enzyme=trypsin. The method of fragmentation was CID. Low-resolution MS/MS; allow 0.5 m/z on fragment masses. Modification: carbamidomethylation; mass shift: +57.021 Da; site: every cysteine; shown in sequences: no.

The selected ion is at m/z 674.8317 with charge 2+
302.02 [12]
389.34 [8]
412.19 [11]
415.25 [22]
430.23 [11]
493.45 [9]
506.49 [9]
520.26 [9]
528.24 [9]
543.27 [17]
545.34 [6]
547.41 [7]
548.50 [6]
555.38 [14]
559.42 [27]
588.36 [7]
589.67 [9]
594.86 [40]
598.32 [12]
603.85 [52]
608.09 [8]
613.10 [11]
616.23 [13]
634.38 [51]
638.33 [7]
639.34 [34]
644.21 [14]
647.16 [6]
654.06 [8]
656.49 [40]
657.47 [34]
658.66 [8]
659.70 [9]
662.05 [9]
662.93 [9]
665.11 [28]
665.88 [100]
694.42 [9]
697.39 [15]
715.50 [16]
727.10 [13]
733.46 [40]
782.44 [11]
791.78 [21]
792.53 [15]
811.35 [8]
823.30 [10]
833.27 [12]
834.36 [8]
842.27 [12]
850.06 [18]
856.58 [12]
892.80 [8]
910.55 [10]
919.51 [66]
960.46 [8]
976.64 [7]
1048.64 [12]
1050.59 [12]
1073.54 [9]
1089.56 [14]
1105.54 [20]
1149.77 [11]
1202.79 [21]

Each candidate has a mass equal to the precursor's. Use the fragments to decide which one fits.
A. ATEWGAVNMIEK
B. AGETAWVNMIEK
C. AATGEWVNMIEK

C, AATGEWVNMIEK. How many b and y ions does each candidate match? 13 for A, 12 for B and 15 for C.

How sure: 99%
Marked peaks:
ion	m/z
y3	389.34
b5-H2O	412.19
b5	430.23
y4	520.26
a6	588.36
y10-H2O^2	594.86
b6-H2O	598.32
y10^2	603.85
b6	616.23
y5	634.38
y11^2	639.34
precursor-H2O^2	665.88
b7-H2O	697.39
b7 or y6-H2O	715.50
y6	733.46
b8-H2O	811.35
y7	919.51
b9	960.46
y8	1048.64
b10	1073.54
y9	1105.54